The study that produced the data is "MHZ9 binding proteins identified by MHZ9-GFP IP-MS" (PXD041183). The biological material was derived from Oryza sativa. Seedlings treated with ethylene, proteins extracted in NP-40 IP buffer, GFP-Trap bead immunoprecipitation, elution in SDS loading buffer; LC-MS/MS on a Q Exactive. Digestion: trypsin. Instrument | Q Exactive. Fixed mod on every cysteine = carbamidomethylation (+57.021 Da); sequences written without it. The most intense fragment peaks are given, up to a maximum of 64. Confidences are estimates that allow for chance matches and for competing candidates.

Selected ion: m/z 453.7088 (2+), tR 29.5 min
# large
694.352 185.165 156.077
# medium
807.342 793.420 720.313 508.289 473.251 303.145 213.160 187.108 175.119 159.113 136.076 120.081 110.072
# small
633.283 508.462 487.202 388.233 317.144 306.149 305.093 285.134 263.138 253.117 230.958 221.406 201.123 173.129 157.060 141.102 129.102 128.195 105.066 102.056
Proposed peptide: VSSCGLFH
Certainty: 99%
Lower-ranked matches: none
Calculated monoisotopic mass: 905.4065 Da | Error: -3.8 ppm | Share of listed intensity explained: 44% | From protein: Os09g0249700 protein (Os09g0249700, A3BWG1) | Protein positions: 143-150 | Organism: Oryza sativa | Neutral mass: 905.403 Da | Specificity: one end was not made by the enzyme
Matched peaks:
mz,ion
156.077,y1 +H
303.145,y2 +F
473.251,y4 +GL
633.283,y5 +C
317.144,y5++
720.313,y6 +S
807.342,y7 +S
187.108,b2 +VS
285.134,y2-H2O
159.113,a2
305.093,internal SCG
110.072,imm. H
120.081,imm. F